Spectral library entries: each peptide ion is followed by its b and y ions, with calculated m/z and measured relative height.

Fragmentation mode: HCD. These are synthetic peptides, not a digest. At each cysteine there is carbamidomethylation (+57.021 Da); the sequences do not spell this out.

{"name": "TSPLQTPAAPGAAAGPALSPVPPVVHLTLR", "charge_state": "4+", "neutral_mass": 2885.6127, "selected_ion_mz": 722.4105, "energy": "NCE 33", "mass_to_charge": [175.119, 189.087, 288.203, 320.200, 369.735, 389.251, 399.224, 419.269, 467.795, 502.335, 516.322, 527.282, 532.659, 565.856, 614.382, 628.330, 639.394, 657.898, 738.462, 796.420, 798.485, 826.996, 837.531, 867.457, 934.583, 1010.589, 1021.531, 1031.636, 1092.568, 1130.704, 1163.605, 1227.757, 1234.643, 1291.664, 1314.789, 1427.873], "intensity": [5, 1, 1, 1, 1, 2, 2, 1, 9, 2, 100, 4, 2, 1, 4, 4, 4, 7, 3, 2, 3, 2, 3, 10, 12, 1, 1, 45, 3, 3, 2, 21, 2, 3, 9, 1], "annotation": ["y1", "b2", "y2", "y5++", "y6++", "y3", "b4", "y7++", "y8++", "y4", "y9++", "b5", "y15+++", "y10++", "y11++", "b6", "y5", "y12++", "y6", "b8", "y15++", "y16++", "y7", "b9", "y8", "y21++", "b11", "y9", "b12", "y10", "b13", "y11", "b14", "b15", "y12", "y13"]}

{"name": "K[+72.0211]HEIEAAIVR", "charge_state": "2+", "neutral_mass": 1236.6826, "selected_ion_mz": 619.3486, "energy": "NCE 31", "mass_to_charge": [175.119, 274.187, 338.182, 387.271, 450.761, 458.309, 467.225, 519.291, 529.346, 580.309, 658.388, 709.352, 771.472, 780.389, 851.426, 900.515, 1037.574], "intensity": [48, 1, 100, 2, 1, 5, 25, 62, 12, 6, 23, 4, 29, 3, 3, 72, 12], "annotation": ["y1", "y2", "b2", "y3", "y8++", "y4", "b3", "y9++", "y5", "b4", "y6", "b5", "y7", "b6", "b7", "y8", "y9"]}

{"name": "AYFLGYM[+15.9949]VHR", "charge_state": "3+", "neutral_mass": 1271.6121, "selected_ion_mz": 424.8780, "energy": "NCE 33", "mass_to_charge": [175.119, 235.108, 279.644, 312.178, 361.176, 389.687, 411.246, 446.229, 558.282, 721.345, 778.366, 891.451], "intensity": [100, 41, 16, 43, 20, 25, 50, 14, 35, 16, 97, 21], "annotation": ["y1", "b2", "y4++", "y2", "y5++", "y6++", "y3", "y7++", "y4", "y5", "y6", "y7"]}

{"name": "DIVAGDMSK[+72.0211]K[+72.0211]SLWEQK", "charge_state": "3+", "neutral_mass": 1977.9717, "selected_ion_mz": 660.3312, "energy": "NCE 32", "mass_to_charge": [138.089, 147.113, 229.118, 275.171, 328.187, 399.224, 404.214, 456.245, 495.766, 590.293, 595.824, 702.313, 703.377, 704.861, 790.409, 826.403, 990.525, 1190.642, 1277.674, 1408.714, 1651.800], "intensity": [2, 35, 39, 6, 8, 5, 7, 5, 4, 14, 5, 1, 5, 1, 13, 100, 8, 7, 7, 1, 1], "annotation": ["y2++", "y1", "b2", "y2", "b3", "b4", "y3", "b5", "y7++", "y4", "y8++", "b7", "y5", "y10++", "y6", "y13++", "y7", "y8", "y9", "y10", "y13"]}

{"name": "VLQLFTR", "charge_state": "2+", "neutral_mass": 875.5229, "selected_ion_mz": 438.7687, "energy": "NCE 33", "mass_to_charge": [175.119, 213.160, 276.167, 341.218, 423.235, 536.319, 664.378, 777.462], "intensity": [40, 13, 21, 4, 33, 59, 100, 27], "annotation": ["y1", "b2", "y2", "b3", "y3", "y4", "y5", "y6"]}